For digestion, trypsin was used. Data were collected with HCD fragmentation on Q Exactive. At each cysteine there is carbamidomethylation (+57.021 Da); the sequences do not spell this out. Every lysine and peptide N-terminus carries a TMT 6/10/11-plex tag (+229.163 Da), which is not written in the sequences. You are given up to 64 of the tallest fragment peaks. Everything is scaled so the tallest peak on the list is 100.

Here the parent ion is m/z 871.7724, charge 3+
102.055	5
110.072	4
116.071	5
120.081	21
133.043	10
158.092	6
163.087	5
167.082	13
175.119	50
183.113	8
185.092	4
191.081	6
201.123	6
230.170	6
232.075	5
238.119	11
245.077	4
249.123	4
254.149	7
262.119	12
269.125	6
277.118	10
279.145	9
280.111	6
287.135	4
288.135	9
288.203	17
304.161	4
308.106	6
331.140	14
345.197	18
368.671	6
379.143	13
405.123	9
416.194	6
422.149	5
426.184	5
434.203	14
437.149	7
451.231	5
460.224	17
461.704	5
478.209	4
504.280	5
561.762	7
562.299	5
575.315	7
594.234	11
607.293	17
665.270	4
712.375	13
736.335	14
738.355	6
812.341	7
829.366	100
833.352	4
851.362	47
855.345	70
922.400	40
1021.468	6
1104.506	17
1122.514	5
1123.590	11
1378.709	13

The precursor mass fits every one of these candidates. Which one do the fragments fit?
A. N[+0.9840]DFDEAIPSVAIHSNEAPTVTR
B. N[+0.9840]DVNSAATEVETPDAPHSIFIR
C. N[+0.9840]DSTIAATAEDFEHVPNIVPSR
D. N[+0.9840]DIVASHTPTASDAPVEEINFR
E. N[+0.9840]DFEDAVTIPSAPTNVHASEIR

Answer: E (N[+0.9840]DFEDAVTIPSAPTNVHASEIR).

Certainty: 99%
Explained peaks: y(1)+ at 175.12, y(2)+ at 288.20, y(4)+ at 504.28, y(5)+ at 575.32, y(6)+ at 712.38, y(10)+ at 1123.59, y(10)++ at 562.30, y(13)+ at 1378.71, b(1)+ at 345.20, b(2)+ at 460.22, b(3)+ at 607.29, b(4)+ at 736.34, b(5)+ at 851.36, b(6)+ at 922.40, b(7)+ at 1021.47, b(8)+ at 1122.51, y(1)-NH3+ at 158.09, b(5)-H2O+ at 833.35, b(8)-H2O+ at 1104.51, int. PS-H2O at 167.08, int. VT-H2O at 183.11, int. PS at 185.09, int. VT at 201.12, int. ED at 245.08, int. FE-CO at 249.12, int. FE at 277.12, imm E at 102.06, imm H at 110.07, imm F at 120.08, cleaved tag at 230.17